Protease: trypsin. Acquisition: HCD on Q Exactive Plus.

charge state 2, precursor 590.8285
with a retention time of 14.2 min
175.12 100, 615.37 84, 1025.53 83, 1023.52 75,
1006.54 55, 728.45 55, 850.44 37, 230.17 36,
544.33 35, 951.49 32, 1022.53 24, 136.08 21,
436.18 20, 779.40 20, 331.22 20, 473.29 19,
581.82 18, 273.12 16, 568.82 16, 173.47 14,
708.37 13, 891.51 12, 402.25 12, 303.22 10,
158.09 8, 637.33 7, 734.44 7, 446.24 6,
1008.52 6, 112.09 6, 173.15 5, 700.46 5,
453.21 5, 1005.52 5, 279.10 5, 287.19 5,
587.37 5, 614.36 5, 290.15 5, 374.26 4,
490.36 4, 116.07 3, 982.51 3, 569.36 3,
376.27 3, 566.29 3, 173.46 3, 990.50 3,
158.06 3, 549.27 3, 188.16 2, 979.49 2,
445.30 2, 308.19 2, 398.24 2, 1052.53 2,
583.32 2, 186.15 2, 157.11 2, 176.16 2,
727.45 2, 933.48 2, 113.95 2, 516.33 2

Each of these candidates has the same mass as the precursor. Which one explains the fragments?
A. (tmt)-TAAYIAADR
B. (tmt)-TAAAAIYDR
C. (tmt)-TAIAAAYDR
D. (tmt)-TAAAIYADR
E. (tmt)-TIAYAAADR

Candidate B. Count the b and y ions that match: 10 for A, 16 for B, 10 for C, 12 for D and 6 for E.

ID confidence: confident, 99%
Peak annotations: 175.12 (y1); 615.37 (b5); 1006.54 (b8); 728.45 (b6); 850.44 (y8); 230.17 (cleaved tag); 544.33 (b4); 136.08 (immonium Y); 436.18 (y3-NH3); 779.40 (y7); 331.22 (b1); 473.29 (b3); 581.82 (parent-H2O^2+); 273.12 (y2-NH3); 708.37 (y6); 891.51 (b7); 402.25 (b2); 303.22 (a1); 158.09 (y1-NH3); 637.33 (y5); 112.09 (immonium R-NH3); 700.46 (a6); 453.21 (y3); 279.10 (internal YD); 587.37 (a5); 290.15 (y2); 374.26 (a2); 566.29 (y4); 549.27 (y4-NH3); 445.30 (a3); 157.11 (y1-H2O); 516.33 (a4)